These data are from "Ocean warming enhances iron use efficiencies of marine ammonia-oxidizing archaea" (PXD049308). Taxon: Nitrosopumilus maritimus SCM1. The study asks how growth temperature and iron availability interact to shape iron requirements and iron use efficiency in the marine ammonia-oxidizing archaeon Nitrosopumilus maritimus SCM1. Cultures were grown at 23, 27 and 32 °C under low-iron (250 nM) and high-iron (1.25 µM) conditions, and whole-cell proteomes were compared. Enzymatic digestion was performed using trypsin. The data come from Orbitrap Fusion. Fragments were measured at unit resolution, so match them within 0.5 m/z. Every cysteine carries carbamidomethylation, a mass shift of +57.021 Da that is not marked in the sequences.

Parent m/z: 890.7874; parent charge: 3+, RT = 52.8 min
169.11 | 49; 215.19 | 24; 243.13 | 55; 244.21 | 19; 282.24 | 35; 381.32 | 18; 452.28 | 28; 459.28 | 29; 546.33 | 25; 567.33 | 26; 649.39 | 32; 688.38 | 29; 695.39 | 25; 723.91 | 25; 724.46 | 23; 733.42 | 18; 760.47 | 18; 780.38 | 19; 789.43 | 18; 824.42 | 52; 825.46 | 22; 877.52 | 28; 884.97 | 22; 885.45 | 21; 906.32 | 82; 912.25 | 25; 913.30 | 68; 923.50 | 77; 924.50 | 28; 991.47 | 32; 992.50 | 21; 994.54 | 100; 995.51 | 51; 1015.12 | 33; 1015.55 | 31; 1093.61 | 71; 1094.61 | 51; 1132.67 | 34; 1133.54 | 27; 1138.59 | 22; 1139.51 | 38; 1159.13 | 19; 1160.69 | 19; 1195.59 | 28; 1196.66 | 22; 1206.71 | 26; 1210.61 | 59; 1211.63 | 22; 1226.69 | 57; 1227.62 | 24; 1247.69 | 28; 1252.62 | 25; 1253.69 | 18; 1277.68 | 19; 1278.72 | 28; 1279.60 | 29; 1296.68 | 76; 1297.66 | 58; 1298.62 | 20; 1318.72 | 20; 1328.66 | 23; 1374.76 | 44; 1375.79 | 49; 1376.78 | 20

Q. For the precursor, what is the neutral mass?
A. 2669.340 Da, the result of (m/z minus 1.00728) times 3.

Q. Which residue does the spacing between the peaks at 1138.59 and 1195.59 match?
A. Difference 57.00, in line with glycine (G) (residue mass 57.02).

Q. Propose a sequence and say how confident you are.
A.
1. VRETYLDNFGTPAIVAVEQDFTGK - 99%

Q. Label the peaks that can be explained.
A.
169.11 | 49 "unassigned"; 215.19 | 24 "unassigned"; 243.13 | 55 "unassigned"; 244.21 | 19 "unassigned"; 282.24 | 35 "unassigned"; 381.32 | 18 "unassigned"; 452.28 | 28 "y4"; 459.28 | 29 "unassigned"; 546.33 | 25 "unassigned"; 567.33 | 26 "y5"; 649.39 | 32 "b5"; 688.38 | 29 "unassigned"; 695.39 | 25 "y6"; 723.91 | 25 "b13-H2O^2"; 724.46 | 23 "unassigned"; 733.42 | 18 "unassigned"; 760.47 | 18 "unassigned"; 780.38 | 19 "unassigned"; 789.43 | 18 "b14^2"; 824.42 | 52 "y7"; 825.46 | 22 "y7 iso1"; 877.52 | 28 "b7"; 884.97 | 22 "precursor-H2O^3"; 885.45 | 21 "unassigned"; 906.32 | 82 "unassigned"; 912.25 | 25 "unassigned"; 913.30 | 68 "unassigned"; 923.50 | 77 "y8"; 924.50 | 28 "y8 iso1"; 991.47 | 32 "b8"; 992.50 | 21 "b8 iso1"; 994.54 | 100 "y9"; 995.51 | 51 "y9 iso1"; 1015.12 | 33 "unassigned"; 1015.55 | 31 "unassigned"; 1093.61 | 71 "y10"; 1094.61 | 51 "y10 iso1"; 1132.67 | 34 "unassigned"; 1133.54 | 27 "unassigned"; 1138.59 | 22 "b9"; 1139.51 | 38 "unassigned"; 1159.13 | 19 "unassigned"; 1160.69 | 19 "unassigned"; 1195.59 | 28 "b10"; 1196.66 | 22 "b10 iso1"; 1206.71 | 26 "y11"; 1210.61 | 59 "unassigned"; 1211.63 | 22 "unassigned"; 1226.69 | 57 "unassigned"; 1227.62 | 24 "unassigned"; 1247.69 | 28 "unassigned"; 1252.62 | 25 "unassigned"; 1253.69 | 18 "unassigned"; 1277.68 | 19 "y12"; 1278.72 | 28 "b11-H2O"; 1279.60 | 29 "b11-NH3"; 1296.68 | 76 "b11"; 1297.66 | 58 "b11 iso1"; 1298.62 | 20 "unassigned"; 1318.72 | 20 "unassigned"; 1328.66 | 23 "unassigned"; 1374.76 | 44 "y13"; 1375.79 | 49 "unassigned"; 1376.78 | 20 "unassigned"

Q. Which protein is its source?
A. Ketol-acid reductoisomerase (NADP(+)) (ilvC, A9A2E4), residues 137 to 160.

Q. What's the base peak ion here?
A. What appears at m/z 994.54 is y9, namely the last 9 residues (AVEQDFTGK), charge 1+.

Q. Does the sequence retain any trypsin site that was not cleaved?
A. 1, located after R2.